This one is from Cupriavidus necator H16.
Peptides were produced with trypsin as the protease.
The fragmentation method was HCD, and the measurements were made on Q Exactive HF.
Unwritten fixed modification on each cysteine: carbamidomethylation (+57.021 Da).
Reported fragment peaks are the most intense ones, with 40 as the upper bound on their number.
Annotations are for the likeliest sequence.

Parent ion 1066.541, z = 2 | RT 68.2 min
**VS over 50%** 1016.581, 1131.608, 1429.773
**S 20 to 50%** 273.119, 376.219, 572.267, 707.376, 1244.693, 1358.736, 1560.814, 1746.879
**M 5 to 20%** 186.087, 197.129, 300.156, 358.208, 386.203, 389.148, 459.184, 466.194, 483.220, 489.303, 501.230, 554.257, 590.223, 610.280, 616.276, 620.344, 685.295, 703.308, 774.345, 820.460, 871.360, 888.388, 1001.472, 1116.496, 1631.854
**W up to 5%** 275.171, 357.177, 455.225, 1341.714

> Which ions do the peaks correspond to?
275.17,y2 +QK
376.22,y3 +T
489.30,y4 +L
620.34,y5 +M
707.38,y6 +S
820.46,y7 +I
1016.58,y9 +PV
1131.61,y10 +D
1244.69,y11 +L
1358.74,y12 +N
1429.77,y13 +A
1560.81,y14 +M
1631.85,y15 +A
1746.88,y16 +D
273.12,b3 +SGQ
386.20,b4 +I
501.23,b5 +D
572.27,b6 +A
703.31,b7 +M
774.35,b8 +A
888.39,b9 +N
1001.47,b10 +L
1116.50,b11 +D
358.21,y3-H2O
1341.71,y12-NH3
483.22,b5-H2O
554.26,b6-H2O
685.30,b7-H2O
871.36,b9-NH3
186.09,int. GQ
197.13,int. PV
300.16,int. IDA
357.18,int. QID
389.15,int. DAMA

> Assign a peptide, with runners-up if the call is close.
SGQIDAMANLDPVISMLTQK 99%

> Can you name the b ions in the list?
b3, b4, b5, b6, b7, b8, b9, b10 and b11.

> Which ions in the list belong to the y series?
y2, y3, y4, y5, y6, y7, y9, y10, y11, y12, y13, y14, y15 and y16.